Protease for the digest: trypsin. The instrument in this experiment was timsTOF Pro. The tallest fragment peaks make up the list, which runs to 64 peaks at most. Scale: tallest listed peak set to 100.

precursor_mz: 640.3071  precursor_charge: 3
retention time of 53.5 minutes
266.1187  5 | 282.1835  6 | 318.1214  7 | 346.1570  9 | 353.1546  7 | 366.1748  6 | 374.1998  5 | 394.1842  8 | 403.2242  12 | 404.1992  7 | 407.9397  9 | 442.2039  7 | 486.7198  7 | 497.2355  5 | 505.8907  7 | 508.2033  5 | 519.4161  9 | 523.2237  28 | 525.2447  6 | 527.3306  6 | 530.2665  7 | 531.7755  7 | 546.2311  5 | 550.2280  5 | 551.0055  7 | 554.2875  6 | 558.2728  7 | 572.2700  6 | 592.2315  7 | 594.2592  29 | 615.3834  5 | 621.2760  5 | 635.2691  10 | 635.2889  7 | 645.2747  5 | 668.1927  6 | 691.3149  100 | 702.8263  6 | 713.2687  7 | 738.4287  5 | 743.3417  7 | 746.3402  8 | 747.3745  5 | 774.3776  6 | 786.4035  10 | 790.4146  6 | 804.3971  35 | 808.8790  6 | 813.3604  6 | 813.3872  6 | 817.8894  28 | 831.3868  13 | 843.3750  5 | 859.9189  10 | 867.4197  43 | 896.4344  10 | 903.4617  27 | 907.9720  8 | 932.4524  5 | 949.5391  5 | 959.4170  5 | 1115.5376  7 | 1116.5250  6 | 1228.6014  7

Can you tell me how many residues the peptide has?
17 amino acid residues.

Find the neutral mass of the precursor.
It comes to 1917.899 Da, via (m/z − 1.00728) × 3.

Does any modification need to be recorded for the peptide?
Yes, as follows: carbamidomethylation on C16.

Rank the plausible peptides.
  NAVSYAHSWVLPATSC(cam)R (confidence 99%)

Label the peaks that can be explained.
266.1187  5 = unknown | 282.1835  6 = unknown | 318.1214  7 = y2-NH3 | 346.1570  9 = y6++ | 353.1546  7 = unknown | 366.1748  6 = unknown | 374.1998  5 = unknown | 394.1842  8 = y7-NH3++ | 403.2242  12 = unknown | 404.1992  7 = unknown | 407.9397  9 = unknown | 442.2039  7 = unknown | 486.7198  7 = unknown | 497.2355  5 = unknown | 505.8907  7 = unknown | 508.2033  5 = unknown | 519.4161  9 = unknown | 523.2237  28 = y4 | 525.2447  6 = unknown | 527.3306  6 = unknown | 530.2665  7 = unknown | 531.7755  7 = unknown | 546.2311  5 = unknown | 550.2280  5 = unknown | 551.0055  7 = unknown | 554.2875  6 = unknown | 558.2728  7 = b10++ | 572.2700  6 = unknown | 592.2315  7 = unknown | 594.2592  29 = y5 | 615.3834  5 = unknown | 621.2760  5 = unknown | 635.2691  10 = unknown | 635.2889  7 = unknown | 645.2747  5 = unknown | 668.1927  6 = unknown | 691.3149  100 = y6 | 702.8263  6 = unknown | 713.2687  7 = unknown | 738.4287  5 = unknown | 743.3417  7 = b7 | 746.3402  8 = unknown | 747.3745  5 = unknown | 774.3776  6 = y13++ | 786.4035  10 = y7-H2O | 790.4146  6 = unknown | 804.3971  35 = y7 | 808.8790  6 = y14-H2O++ | 813.3604  6 = b8-NH3 | 813.3872  6 = unknown | 817.8894  28 = y14++ | 831.3868  13 = unknown | 843.3750  5 = unknown | 859.9189  10 = unknown | 867.4197  43 = y15++ | 896.4344  10 = unknown | 903.4617  27 = y8 | 907.9720  8 = unknown | 932.4524  5 = unknown | 949.5391  5 = unknown | 959.4170  5 = unknown | 1115.5376  7 = b10 | 1116.5250  6 = unknown | 1228.6014  7 = b11

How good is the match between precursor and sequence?
m/z calculated: 640.3125. Resulting error: -8.4 ppm.

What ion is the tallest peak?
mz=691.3149; ion=y6; description=the last 6 residues (PATSCR), charge 1+